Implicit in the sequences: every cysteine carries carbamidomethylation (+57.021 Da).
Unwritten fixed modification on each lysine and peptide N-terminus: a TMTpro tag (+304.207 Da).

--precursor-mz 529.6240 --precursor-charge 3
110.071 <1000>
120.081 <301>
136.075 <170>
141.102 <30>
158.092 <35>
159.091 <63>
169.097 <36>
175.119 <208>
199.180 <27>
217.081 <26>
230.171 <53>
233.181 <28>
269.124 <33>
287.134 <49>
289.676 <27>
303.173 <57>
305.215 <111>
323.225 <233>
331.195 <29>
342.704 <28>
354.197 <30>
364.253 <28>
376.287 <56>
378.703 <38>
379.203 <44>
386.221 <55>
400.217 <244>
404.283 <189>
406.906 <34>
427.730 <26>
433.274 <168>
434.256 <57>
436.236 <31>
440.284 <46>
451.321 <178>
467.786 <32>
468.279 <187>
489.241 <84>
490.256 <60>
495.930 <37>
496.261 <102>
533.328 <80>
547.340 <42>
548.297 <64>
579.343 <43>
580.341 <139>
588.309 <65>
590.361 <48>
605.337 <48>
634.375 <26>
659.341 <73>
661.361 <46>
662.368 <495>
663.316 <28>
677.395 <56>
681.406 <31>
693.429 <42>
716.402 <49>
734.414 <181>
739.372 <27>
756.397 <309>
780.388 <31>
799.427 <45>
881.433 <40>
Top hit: VWSGPPAVGQER (confidence 0.99)
Modified residues: only the fixed ones
Molecular formula: C65[13C]7H112N18[15N]2O20
Theoretical neutral mass: 1585.8537 Da
Mass error: -2.2 ppm
Cleavages seen: 9 of 11
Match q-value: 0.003
Observed mass: 1585.850 Da
What each peak is:
756.40: y(7)
175.12: y(1)
404.28: b(1)
734.41: b(4)
305.22: whole tag
489.24: y(4)
659.34: y(6)
588.31: y(5)
159.09: imm. W
376.29: a(1)
677.40: b(3)
287.13: y(2)-NH3
716.40: b(4)-H2O
590.36: b(2)
378.70: y(7)++
158.09: y(1)-NH3
739.37: y(7)-NH3

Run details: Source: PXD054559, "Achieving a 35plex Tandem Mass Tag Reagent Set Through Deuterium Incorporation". The specimen is from Homo sapiens. Sample conditions: material: cells. The digest was prepared with trypsin. Ion dissociation was performed by HCD.